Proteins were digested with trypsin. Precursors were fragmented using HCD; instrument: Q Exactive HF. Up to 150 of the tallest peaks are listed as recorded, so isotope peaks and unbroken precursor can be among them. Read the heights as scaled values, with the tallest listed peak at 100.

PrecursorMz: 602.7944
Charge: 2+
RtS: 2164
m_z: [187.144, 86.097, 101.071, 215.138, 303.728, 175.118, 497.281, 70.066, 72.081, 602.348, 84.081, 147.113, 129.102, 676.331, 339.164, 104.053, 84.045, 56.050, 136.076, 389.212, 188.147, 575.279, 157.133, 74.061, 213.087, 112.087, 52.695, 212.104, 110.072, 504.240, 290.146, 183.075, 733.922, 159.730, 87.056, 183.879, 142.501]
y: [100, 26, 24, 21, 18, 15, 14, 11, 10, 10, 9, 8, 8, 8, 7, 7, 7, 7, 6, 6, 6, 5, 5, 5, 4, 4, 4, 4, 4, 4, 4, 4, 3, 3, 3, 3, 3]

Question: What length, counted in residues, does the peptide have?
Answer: 11 residues in total.

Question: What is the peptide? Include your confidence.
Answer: TIADQTADVDR
Probability: 0.99

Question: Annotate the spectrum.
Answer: 72.081 immonium V, 74.061 a1, 84.045 immonium Q-NH3, 86.097 immonium L/I, 101.071 immonium Q, 112.087 immonium R-NH3, 175.118 y1, 187.144 a2, 188.147 a2 isotope, 215.138 b2, 290.146 y2, 389.212 y3, 504.240 y4, 575.279 y5, 676.331 y6

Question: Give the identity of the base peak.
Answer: m/z 187.144 is identified as a2, representing the first 2 residues (TI), charge 1+, minus CO.

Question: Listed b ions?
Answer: b2.